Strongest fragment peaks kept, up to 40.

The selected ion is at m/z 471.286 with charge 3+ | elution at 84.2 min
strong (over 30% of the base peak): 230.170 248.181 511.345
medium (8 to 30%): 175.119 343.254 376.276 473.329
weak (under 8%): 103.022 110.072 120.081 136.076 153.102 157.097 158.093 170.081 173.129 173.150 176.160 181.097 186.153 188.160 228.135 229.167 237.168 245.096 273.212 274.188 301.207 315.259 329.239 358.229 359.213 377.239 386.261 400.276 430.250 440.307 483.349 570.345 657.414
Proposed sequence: (tmt)-IPAPM(ox)PSPK(tmt)
Estimated confidence: confident
Modifications: a TMT 6/10/11-plex tag on the N-terminus, oxidation on M5 and a TMT 6/10/11-plex tag on K9 | Calculated mass: 1410.8311 Da | Matched intensity: 59% | Cleavages seen: 6 of 8 | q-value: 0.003
Identified fragments: 230.170 cleaved tag | 511.345 b3 | 343.254 b1 | 473.329 y2 | 376.276 y1 | 315.259 a1 | 483.349 a3 | 657.414 y4 | 237.168 y2^2 | 440.307 b2

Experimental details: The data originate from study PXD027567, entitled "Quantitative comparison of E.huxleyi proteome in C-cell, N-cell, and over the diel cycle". This sample is of Emiliania huxleyi origin. The digest was prepared with trypsin. Instrument used: Q Exactive HF. Fragmentation used: HCD.